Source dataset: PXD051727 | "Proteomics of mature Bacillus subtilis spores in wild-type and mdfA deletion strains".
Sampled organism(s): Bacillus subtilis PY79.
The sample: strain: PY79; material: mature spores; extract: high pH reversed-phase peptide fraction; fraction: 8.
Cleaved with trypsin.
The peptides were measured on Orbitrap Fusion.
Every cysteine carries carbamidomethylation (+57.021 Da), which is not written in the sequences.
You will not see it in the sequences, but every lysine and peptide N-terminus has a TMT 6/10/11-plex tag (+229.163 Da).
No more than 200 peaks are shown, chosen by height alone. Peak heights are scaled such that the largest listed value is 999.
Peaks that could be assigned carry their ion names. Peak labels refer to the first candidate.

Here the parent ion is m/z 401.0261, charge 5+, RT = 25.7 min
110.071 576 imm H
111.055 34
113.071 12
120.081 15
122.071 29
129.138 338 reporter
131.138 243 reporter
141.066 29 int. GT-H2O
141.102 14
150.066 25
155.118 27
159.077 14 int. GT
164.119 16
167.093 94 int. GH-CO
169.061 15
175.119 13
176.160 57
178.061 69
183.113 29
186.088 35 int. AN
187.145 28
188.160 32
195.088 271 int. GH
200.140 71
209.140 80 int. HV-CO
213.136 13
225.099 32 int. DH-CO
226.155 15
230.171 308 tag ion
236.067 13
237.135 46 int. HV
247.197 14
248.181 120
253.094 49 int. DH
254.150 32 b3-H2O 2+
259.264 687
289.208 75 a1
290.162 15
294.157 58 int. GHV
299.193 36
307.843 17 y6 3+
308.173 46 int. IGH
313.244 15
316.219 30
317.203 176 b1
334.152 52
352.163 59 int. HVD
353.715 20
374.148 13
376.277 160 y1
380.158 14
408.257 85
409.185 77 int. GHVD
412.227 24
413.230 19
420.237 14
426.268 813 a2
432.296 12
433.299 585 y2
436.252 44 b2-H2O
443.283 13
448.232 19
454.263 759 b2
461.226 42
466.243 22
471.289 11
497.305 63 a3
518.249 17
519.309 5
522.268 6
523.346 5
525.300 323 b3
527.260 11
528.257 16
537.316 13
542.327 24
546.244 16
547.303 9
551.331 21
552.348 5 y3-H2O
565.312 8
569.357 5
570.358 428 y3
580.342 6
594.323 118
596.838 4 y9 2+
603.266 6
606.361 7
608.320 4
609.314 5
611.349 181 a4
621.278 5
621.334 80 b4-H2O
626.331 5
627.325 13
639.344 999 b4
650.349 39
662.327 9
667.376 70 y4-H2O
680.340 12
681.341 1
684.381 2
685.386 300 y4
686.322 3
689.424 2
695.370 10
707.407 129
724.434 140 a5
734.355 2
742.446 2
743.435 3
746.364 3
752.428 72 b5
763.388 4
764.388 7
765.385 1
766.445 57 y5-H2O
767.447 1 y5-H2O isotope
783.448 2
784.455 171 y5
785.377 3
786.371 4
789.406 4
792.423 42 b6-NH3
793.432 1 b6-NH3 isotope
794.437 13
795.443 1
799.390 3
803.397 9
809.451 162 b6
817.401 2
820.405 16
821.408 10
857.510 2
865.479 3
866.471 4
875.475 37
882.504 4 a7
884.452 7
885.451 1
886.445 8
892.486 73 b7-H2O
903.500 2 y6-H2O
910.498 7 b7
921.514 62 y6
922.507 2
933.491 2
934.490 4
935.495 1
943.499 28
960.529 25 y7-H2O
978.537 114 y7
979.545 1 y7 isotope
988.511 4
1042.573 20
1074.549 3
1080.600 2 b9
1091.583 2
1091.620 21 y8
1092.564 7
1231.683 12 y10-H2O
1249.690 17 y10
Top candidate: SHANIGTIGHVDHGK - 99%
Mass error: -0.8 ppm; Explained intensity: 77%; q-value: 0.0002; Order not shown by the fragments: none